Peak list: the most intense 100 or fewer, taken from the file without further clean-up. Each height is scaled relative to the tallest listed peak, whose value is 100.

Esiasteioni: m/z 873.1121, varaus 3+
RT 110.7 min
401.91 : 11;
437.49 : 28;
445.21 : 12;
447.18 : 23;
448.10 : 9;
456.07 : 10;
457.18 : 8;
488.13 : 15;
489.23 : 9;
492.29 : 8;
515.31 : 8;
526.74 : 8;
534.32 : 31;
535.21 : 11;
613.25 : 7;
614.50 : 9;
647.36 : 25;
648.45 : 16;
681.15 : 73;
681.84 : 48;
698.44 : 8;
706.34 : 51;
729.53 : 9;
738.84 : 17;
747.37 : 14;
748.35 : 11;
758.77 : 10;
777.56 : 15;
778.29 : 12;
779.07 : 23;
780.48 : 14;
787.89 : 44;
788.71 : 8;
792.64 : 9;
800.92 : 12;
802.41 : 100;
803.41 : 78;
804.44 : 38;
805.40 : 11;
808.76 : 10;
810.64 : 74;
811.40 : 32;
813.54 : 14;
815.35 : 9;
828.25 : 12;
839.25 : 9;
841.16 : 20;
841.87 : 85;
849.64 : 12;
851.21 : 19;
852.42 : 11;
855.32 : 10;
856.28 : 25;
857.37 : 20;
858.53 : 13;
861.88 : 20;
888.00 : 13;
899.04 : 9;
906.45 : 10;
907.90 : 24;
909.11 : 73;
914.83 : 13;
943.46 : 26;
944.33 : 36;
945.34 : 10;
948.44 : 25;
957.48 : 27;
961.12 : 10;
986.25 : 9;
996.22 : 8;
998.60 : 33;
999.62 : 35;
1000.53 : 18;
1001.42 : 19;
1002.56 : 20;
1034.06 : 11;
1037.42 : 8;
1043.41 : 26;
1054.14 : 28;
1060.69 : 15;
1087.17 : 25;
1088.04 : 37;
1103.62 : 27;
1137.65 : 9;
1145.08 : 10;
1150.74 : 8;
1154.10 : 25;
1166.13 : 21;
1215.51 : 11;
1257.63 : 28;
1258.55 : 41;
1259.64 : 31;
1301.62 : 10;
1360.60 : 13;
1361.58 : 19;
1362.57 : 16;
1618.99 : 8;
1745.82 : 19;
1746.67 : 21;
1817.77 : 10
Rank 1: [Acetyl]-M[Oxidation]VGVK[TMT6plex]PVGSDPDFQPELSGAGSR (firm)
Modifications: acetylation on the N-terminus, oxidation on M1 and a TMT 6/10/11-plex tag on K5 | Calculated monoisotopic mass: 2616.3057 Da | Precursor error: +3.4 ppm | Explained intensity: 27% | Bond coverage: 10 of 22 | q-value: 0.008 | Protein match: Thioredoxin-like protein 1 (TXNL1, O43396) | Protein positions: 1-23 | Observed mass: 2616.314 Da | Stretches of unproven order: M1-V4, P6-V7, G8-S9, P11-F13, P15-E16, G19-R23
Explained peaks: b5^2 = 401.91 | y9^2 = 437.49 | b4 = 445.21 | y5 = 447.18 | y5 iso1 = 448.10 | y10-H2O^2 = 492.29 | y6 = 534.32 | y6 iso1 = 535.21 | y7 = 647.36 | y13^2 = 681.15 | y14^2 = 738.84 | b5 = 802.41 | b13^2 = 808.76 | y16^2 = 810.64 | y9-H2O = 855.32 | b16^2 = 986.25 | b7 = 998.60 | y10 = 1001.42 | y19^2 = 1087.17 | b10 = 1257.63 | y13 = 1360.60

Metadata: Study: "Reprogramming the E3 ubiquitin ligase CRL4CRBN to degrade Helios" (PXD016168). The sample material stems from Homo sapiens. The sample: run type: fraction series; strain: Jurkat; material: cells; health: T-cell acute lymphoblastic leukemia cell line; time: 4 hours; tmt channels: vehicle (DMSO) x3, ALV1 1 µM, ALV2 1 µM; fraction: 2. The enzyme used for digestion was trypsin. Fragmentation: CID; instrument: Orbitrap Fusion Lumos. Low-resolution MS/MS; allow 0.5 m/z on fragment masses.